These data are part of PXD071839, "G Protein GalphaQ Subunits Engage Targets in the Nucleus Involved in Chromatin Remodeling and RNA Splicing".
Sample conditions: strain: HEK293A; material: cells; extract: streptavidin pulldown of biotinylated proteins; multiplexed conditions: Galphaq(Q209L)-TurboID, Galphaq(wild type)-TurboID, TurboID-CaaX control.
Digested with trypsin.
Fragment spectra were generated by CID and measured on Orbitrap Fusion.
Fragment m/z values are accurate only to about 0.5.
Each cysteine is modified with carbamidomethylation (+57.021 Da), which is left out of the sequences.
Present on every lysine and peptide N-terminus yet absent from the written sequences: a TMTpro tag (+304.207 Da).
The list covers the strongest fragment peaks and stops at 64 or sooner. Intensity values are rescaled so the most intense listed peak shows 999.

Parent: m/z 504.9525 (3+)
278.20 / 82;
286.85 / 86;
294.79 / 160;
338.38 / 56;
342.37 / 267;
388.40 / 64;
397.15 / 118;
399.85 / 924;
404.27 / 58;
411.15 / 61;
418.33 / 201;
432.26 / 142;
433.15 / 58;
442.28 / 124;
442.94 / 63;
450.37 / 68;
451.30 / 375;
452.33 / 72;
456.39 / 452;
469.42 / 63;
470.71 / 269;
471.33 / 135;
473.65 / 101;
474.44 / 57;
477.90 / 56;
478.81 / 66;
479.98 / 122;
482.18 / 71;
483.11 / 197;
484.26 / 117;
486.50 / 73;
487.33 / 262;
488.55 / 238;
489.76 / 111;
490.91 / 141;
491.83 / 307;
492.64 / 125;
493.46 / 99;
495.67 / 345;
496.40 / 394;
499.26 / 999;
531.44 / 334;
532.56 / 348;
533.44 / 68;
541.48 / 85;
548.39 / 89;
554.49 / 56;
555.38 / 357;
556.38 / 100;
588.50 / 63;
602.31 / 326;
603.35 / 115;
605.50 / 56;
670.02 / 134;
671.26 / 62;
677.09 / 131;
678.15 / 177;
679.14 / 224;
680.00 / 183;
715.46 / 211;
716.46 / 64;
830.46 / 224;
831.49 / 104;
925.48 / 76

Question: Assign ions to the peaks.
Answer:
y3	432.26
y4	531.44
y5	602.31
y6	715.46
y7	830.46
y8 2+	479.98
y9 2+	548.39
b1	418.33
b2	555.38
b2 2+	278.20
b3 2+	342.37
b4 2+	399.85
b5 2+	456.39
b6 2+	491.83
b7 2+	541.48
b8 2+	605.50
b9 2+	670.02
b7-H2O 2+	532.56
precursor-H2O 3+	499.26
y3 M+1	433.15
b2 M+1	556.38
y5 M+1	603.35
y6 M+1	716.46
y7 M+1	831.49

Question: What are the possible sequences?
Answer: LHQDLAVQER (99%)

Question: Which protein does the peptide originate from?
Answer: Ras association domain-containing protein 7 (RASSF7, Q02833), residues 241 to 250.

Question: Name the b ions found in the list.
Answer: b1, b2, b3, b4, b5, b6, b7, b8 and b9.